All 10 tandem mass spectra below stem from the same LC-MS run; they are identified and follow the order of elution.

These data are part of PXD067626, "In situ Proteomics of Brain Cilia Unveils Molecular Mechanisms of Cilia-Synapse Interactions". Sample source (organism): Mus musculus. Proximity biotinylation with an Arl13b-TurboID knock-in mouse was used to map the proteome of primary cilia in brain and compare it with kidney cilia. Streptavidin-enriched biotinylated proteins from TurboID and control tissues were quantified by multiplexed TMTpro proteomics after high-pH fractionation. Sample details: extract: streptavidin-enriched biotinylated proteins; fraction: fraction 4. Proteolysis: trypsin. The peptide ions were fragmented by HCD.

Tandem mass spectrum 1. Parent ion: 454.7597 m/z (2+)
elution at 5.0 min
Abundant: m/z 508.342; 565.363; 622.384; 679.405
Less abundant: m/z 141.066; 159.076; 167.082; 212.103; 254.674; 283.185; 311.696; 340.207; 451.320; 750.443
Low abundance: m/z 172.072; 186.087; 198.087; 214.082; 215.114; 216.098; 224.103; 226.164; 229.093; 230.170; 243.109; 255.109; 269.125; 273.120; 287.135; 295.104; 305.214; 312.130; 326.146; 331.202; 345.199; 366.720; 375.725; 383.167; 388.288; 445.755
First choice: ASAGGGGK[TMTpro]
ID confidence: 99%
Formula: C31[13C]7H66N10[15N]2O13; Share of listed intensity explained: 82%; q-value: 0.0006; Source protein: Propionyl-CoA carboxylase alpha chain, mitochondrial (Pcca, Q91ZA3); Neutral mass: 907.505 Da
Assignments:
| m/z | ion |
|---|---|
| 679.405 | y5 |
| 622.384 | y4 |
| 565.363 | y3 |
| 508.342 | y2 |
| 451.320 | y1 |
| 212.103 | b3-H2O |
| 159.076 | b2 |
| 141.066 | b2-H2O |
| 750.443 | y6 |
| 340.207 | y5²⁺ |
| 311.696 | y4²⁺ |
| 216.098 | internal SAG |
| 375.725 | y6²⁺ |
| 198.087 | internal SAG-H2O |
| 186.087 | internal AGG |
| 172.072 | internal GGG |
| 287.135 | b4 |
| 273.120 | internal SAGG |
| 243.109 | internal AGGG |
| 305.214 | tag ion |
| 326.146 | b5-H2O |
| 229.093 | internal GGGG |
| 269.125 | b4-H2O |
| 445.755 | precursor-H2O²⁺ |
| 383.167 | b6-H2O |

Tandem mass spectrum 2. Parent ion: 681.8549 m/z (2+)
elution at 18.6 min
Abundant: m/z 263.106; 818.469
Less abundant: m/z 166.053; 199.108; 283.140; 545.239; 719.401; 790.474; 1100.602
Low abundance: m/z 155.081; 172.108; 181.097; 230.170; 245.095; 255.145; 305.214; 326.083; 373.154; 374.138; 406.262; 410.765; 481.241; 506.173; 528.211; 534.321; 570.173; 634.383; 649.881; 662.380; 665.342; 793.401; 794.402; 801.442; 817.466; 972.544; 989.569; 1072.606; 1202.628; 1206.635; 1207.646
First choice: [TMTpro]-TQQGVPGQPM[Oxidation]
ID confidence: 99%
Formula: C51[13C]7H96N14[15N]2O19S; Share of listed intensity explained: 89%; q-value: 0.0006; Source protein: Receptor-type tyrosine-protein phosphatase S (Ptprs, B0V2N1); Neutral mass: 1361.695 Da
Assignments:
| m/z | ion |
|---|---|
| 263.106 | y2 |
| 818.469 | b5 |
| 719.401 | b4 |
| 790.474 | a5 |
| 545.239 | y5 |
| 1100.602 | b8 |
| 166.053 | y1 |
| 283.140 | internal PGQ |
| 199.108 | y2-CH4SO |
| 662.380 | b3 |
| 1072.606 | a8 |
| 528.211 | y5-NH3 |
| 972.544 | b7 |
| 534.321 | b2 |
| 245.095 | y2-H2O |
| 406.262 | b1 |
| 373.154 | y3-H2O |
| 155.081 | internal PG |
| 481.241 | y5-CH4SO |
| 374.138 | y3-NH3 |
| 634.383 | a3 |
| 305.214 | tag ion |
| 801.442 | b5-NH3 |

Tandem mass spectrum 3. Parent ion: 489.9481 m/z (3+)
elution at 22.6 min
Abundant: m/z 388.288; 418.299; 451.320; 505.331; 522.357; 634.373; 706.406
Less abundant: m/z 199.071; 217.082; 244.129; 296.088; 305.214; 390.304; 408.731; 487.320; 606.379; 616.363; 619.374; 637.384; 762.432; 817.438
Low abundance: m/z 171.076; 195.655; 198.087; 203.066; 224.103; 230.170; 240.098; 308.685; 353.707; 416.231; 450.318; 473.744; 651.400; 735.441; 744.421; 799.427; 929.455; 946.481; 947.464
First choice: [TMTpro]-ISEQS[Dehydrated]DAK[TMTpro]
ID confidence: 85%
Formula: C51[13C]14H108N12[15N]4O21; Share of listed intensity explained: 83%; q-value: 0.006; Source protein: ATP synthase F(1) complex subunit alpha, mitochondrial (Atp5f1a, Q03265); Neutral mass: 1466.822 Da
Assignments:
| m/z | ion |
|---|---|
| 451.320 | y1 |
| 418.299 | b1 |
| 634.373 | b3 |
| 505.331 | b2 |
| 706.406 | y4 |
| 522.357 | y2 |
| 305.214 | tag ion |
| 487.320 | b2-H2O |
| 619.374 | y3-H2O |
| 390.304 | a1 |
| 762.432 | b4 |
| 199.071 | internal SE-H2O |
| 606.379 | a3 |
| 817.438 | y5-NH3 |
| 637.384 | y3 |
| 616.363 | b3-H2O |
| 408.731 | y5-H2O²⁺ |
| 217.082 | internal SE |
| 744.421 | b4-H2O |
| 473.744 | y6-NH3²⁺ |
| 929.455 | b6-NH3 |
| 353.707 | y4²⁺ |
| 198.087 | internal QS[Dehydrated] |
| 946.481 | b6 |

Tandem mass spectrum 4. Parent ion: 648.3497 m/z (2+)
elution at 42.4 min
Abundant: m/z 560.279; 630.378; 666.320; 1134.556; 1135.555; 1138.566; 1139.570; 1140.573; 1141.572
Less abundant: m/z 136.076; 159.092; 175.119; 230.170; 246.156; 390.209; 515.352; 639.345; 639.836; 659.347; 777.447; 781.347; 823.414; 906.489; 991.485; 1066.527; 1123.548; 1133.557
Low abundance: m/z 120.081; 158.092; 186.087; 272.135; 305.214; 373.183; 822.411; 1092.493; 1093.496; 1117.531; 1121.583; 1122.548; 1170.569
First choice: [TMTpro]-PIDFETNR
ID confidence: 98%
Formula: C51[13C]7H91N13[15N]2O18; Share of listed intensity explained: 35%; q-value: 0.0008; Source protein: Cadherin-2 (Cdh2, P15116); Neutral mass: 1294.685 Da
Assignments:
| m/z | ion |
|---|---|
| 666.320 | y5 |
| 630.378 | b3 |
| 175.119 | y1 |
| 906.489 | b5 |
| 390.209 | y3 |
| 639.345 | precursor-H2O²⁺ |
| 781.347 | y6 |
| 639.836 | precursor-NH3²⁺ |
| 777.447 | b4 |
| 515.352 | b2 |
| 120.081 | imm. F |
| 158.092 | y1-NH3 |
| 305.214 | tag ion |
| 272.135 | y2-NH3 |
| 1121.583 | b7 |
| 373.183 | y3-NH3 |

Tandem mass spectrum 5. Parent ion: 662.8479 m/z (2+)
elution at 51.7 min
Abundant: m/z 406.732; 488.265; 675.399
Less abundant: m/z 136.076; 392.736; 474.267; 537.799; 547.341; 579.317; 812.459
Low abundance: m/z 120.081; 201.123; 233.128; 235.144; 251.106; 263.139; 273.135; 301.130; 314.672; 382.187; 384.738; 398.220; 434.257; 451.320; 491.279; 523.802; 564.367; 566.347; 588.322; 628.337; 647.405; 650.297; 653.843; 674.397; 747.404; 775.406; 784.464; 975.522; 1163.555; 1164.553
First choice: [TMTpro]-ELQHYVTM
ID confidence: 99%
Formula: C53[13C]7H94N12[15N]2O17S; Share of listed intensity explained: 82%; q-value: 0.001; Source protein: Serine/threonine-protein kinase mTOR (Mtor, Q9JLN9); Neutral mass: 1323.681 Da
Assignments:
| m/z | ion |
|---|---|
| 406.732 | b4²⁺ |
| 675.399 | b3 |
| 488.265 | b5²⁺ |
| 812.459 | b4 |
| 537.799 | b6²⁺ |
| 136.076 | imm. Y |
| 579.317 | b7-H2O²⁺ |
| 547.341 | b2 |
| 434.257 | b1 |
| 251.106 | y2 |
| 647.405 | a3 |
| 784.464 | a4 |
| 301.130 | internal HY |
| 588.322 | b7²⁺ |
| 235.144 | internal YV-CO |
| 273.135 | internal HY-CO |
| 975.522 | b5 |
| 650.297 | y5 |
| 398.220 | b4-NH3²⁺ |
| 653.843 | precursor-H2O²⁺ |
| 263.139 | internal YV |
| 201.123 | internal VT |

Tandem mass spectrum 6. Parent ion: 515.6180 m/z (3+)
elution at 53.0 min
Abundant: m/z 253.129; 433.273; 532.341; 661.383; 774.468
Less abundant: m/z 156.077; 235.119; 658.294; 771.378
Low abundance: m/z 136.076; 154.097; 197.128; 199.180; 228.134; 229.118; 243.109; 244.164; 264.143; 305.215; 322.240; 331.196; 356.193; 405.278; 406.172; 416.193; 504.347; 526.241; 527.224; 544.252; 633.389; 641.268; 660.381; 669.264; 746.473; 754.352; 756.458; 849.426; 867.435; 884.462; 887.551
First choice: [TMTpro]-QVEILNQYPH
ID confidence: 99%
Formula: C64[13C]7H110N16[15N]2O20; Share of listed intensity explained: 93%; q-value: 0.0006; Source protein: Epoxide hydrolase 1 (Ephx1, Q9D379); Neutral mass: 1543.832 Da
Assignments:
| m/z | ion |
|---|---|
| 661.383 | b3 |
| 253.129 | y2 |
| 433.273 | b1 |
| 774.468 | b4 |
| 532.341 | b2 |
| 156.077 | y1 |
| 235.119 | y2-H2O |
| 658.294 | y5 |
| 771.378 | y6 |
| 416.193 | y3 |
| 884.462 | y7 |
| 243.109 | internal NQ |
| 527.224 | y4-NH3 |
| 633.389 | a3 |
| 641.268 | y5-NH3 |
| 746.473 | a4 |
| 504.347 | a2 |
| 887.551 | b5 |
| 229.118 | internal VE |
| 754.352 | y6-NH3 |
| 406.172 | internal NQY |
| 356.193 | internal LNQ |
| 544.252 | y4 |
| 228.134 | internal LN |
| 305.215 | tag ion |
| 405.278 | a1 |
| 136.076 | imm. Y |
| 526.241 | y4-H2O |
| 756.458 | b4-H2O |
| 867.435 | y7-NH3 |

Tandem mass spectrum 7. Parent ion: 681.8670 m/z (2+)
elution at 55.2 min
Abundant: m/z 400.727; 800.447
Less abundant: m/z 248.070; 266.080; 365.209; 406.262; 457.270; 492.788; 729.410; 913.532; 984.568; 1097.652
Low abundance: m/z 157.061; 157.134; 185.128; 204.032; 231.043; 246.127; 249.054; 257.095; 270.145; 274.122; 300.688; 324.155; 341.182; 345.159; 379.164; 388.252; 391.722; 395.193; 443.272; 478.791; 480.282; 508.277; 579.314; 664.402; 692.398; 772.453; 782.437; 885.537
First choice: [TMTpro]-TPPEAIALC[Carbamidomethyl]S
ID confidence: 99%
Formula: C53[13C]7H100N12[15N]2O19S; Share of listed intensity explained: 67%; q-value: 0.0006; Neutral mass: 1361.719 Da
Assignments:
| m/z | ion |
|---|---|
| 800.447 | b5 |
| 984.568 | b7 |
| 266.080 | y2 |
| 406.262 | b1 |
| 729.410 | b4 |
| 913.532 | b6 |
| 1097.652 | b8 |
| 248.070 | y2-H2O |
| 274.122 | internal LC[Carbamidomethyl] |
| 579.314 | internal PPEAIA |
| 395.193 | internal PPEA |
| 508.277 | internal PPEAI |
| 157.134 | internal AI-CO |
| 324.155 | internal PPE |
| 379.164 | y3 |
| 185.128 | internal AI |
| 345.159 | internal ALC[Carbamidomethyl] |
| 885.537 | a6 |
| 772.453 | a5 |
| 782.437 | b5-H2O |
| 246.127 | internal LC[Carbamidomethyl]-CO |

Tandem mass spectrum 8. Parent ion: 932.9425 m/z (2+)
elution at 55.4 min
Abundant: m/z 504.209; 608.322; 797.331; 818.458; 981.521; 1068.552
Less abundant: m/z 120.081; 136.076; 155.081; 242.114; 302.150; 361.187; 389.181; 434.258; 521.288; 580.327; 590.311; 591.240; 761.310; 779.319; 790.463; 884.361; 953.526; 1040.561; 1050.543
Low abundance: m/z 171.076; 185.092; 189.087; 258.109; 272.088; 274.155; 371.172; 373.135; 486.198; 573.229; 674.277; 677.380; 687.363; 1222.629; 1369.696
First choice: [TMTpro]-ESSPLYSPGFSDSTS
ID confidence: 99%
Formula: C75[13C]7H122N16[15N]2O31; Share of listed intensity explained: 90%; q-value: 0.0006; Source protein: Microtubule-associated protein 1B (Map1b, P14873); Neutral mass: 1863.870 Da
Assignments:
| m/z | ion |
|---|---|
| 818.458 | b5 |
| 1068.552 | b7 |
| 981.521 | b6 |
| 797.331 | y8 |
| 608.322 | b3 |
| 504.209 | internal PGFSD |
| 1050.543 | b7-H2O |
| 953.526 | a6 |
| 884.361 | y9 |
| 434.258 | b1 |
| 790.463 | a5 |
| 155.081 | internal PG |
| 136.076 | imm. Y |
| 591.240 | internal PGFSDS |
| 120.081 | imm. F |
| 521.288 | b2 |
| 389.181 | internal SPGF |
| 302.150 | internal PGF |
| 1040.561 | a7 |
| 590.311 | b3-H2O |
| 242.114 | internal SPG |
| 779.319 | y8-H2O |
| 580.327 | a3 |
| 1369.696 | b10 |
| 1222.629 | b9 |
| 189.087 | y2-H2O |
| 185.092 | internal SP |
| 687.363 | b4-H2O |

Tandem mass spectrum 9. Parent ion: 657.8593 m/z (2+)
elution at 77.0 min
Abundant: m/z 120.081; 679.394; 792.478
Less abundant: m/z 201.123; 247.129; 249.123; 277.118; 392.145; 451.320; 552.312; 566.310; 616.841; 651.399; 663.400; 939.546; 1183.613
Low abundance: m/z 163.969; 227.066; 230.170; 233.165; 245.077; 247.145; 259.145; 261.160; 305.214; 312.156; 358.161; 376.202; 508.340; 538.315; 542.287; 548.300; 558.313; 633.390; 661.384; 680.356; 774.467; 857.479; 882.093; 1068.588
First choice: [TMTpro]-SSSIIFEDI
ID confidence: 99%
Formula: C53[13C]7H96N10[15N]2O20; Share of listed intensity explained: 81%; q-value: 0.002; Source protein: G-protein coupled receptor-associated protein LMBRD2 (Lmbrd2, Q8C561); Neutral mass: 1313.704 Da
Assignments:
| m/z | ion |
|---|---|
| 792.478 | b5 |
| 679.394 | b4 |
| 120.081 | imm. F |
| 566.310 | b3 |
| 277.118 | internal FE |
| 392.145 | internal FED |
| 939.546 | b6 |
| 249.123 | internal FE-CO |
| 247.129 | y2 |
| 201.123 | internal SI |
| 1183.613 | b8 |
| 651.399 | a4 |
| 233.165 | internal IF-CO |
| 245.077 | internal ED |
| 548.300 | b3-H2O |
| 1068.588 | b7 |
| 305.214 | tag ion |
| 661.384 | b4-H2O |
| 261.160 | internal IF |
| 227.066 | internal ED-H2O |
| 358.161 | y3-H2O |
| 538.315 | a3 |
| 774.467 | b5-H2O |

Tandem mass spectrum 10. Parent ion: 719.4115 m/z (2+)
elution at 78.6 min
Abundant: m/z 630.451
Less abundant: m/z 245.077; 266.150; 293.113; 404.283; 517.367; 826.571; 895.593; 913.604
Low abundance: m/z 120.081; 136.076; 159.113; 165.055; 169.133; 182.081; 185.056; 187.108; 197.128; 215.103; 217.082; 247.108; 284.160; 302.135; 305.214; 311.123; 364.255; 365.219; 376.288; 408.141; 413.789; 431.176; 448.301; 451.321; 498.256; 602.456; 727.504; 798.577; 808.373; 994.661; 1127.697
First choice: [TMTpro]-VILPVSVDEY
ID confidence: 99%
Formula: C61[13C]7H109N11[15N]2O20; Share of listed intensity explained: 93%; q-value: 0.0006; Source protein: Phosphatidylinositol transfer protein alpha isoform (Pitpna, P53810); Neutral mass: 1436.808 Da
Assignments:
| m/z | ion |
|---|---|
| 630.451 | b3 |
| 517.367 | b2 |
| 826.571 | b5 |
| 404.283 | b1 |
| 266.150 | internal PVS-H2O |
| 245.077 | internal DE |
| 895.593 | b6-H2O |
| 913.604 | b6 |
| 293.113 | y2-H2O |
| 159.113 | internal VS-CO |
| 302.135 | internal SVD |
| 217.082 | internal DE-CO |
| 498.256 | internal PVSVD |
| 169.133 | internal PV-CO |
| 187.108 | internal VS |
| 136.076 | imm. Y |
| 284.160 | internal PVS |
| 182.081 | y1 |
| 376.288 | a1 |
| 1127.697 | b8 |
| 994.661 | b7-H2O |
| 798.577 | a5 |
| 215.103 | internal VD |
| 197.128 | internal PV |
| 602.456 | a3 |
| 727.504 | b4 |
| 408.141 | y3-H2O |
| 808.373 | y7 |
| 431.176 | internal SVDE |
| 305.214 | tag ion |
| 311.123 | y2 |